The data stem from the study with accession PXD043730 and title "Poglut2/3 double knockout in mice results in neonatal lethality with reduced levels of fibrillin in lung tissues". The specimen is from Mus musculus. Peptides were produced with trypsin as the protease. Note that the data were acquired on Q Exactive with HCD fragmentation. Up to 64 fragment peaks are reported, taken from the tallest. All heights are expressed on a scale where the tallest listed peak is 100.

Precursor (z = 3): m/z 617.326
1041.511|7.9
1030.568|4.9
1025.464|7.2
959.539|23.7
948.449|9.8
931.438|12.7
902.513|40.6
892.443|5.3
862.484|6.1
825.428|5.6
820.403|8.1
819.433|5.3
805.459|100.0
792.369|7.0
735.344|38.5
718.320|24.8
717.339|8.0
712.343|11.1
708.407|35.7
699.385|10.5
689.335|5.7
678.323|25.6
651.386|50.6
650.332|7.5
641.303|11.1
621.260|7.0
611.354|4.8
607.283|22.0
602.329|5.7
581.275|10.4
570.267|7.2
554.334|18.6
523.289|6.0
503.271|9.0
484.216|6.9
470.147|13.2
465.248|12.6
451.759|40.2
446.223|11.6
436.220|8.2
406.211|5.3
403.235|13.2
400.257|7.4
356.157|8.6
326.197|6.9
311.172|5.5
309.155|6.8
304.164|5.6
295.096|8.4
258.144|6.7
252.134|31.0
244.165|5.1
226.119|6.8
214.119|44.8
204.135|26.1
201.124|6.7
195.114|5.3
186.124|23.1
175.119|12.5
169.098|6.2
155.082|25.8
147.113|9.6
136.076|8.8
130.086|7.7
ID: [+57.0215]-VGPPGPSGNAGPPGPPGPVGK
Confidence: 70%
Observed mass: 1848.956 Da
Labelled peaks:
805.459: y9+
651.386: y7+
214.119: b2+
902.513: y10+
451.759: y10++
708.407: y8+
252.134: internal GPP
204.135: y2+
155.082: internal GP
959.539: y11+
186.124: a2+
554.334: y6+
403.235: y9++
931.438: b11-NH3+
465.248: b5+
948.449: b11+
147.113: y1+
356.157: internal PSGN
436.220: internal PPGPS
820.403: b9+
130.086: y1-NH3+
400.257: y4+
326.197: y7++
484.216: internal PSGNAG
226.119: internal AGP
309.155: internal GPPG
311.172: b3+
195.114: internal PP
406.211: internal PGPPG
1030.568: y12+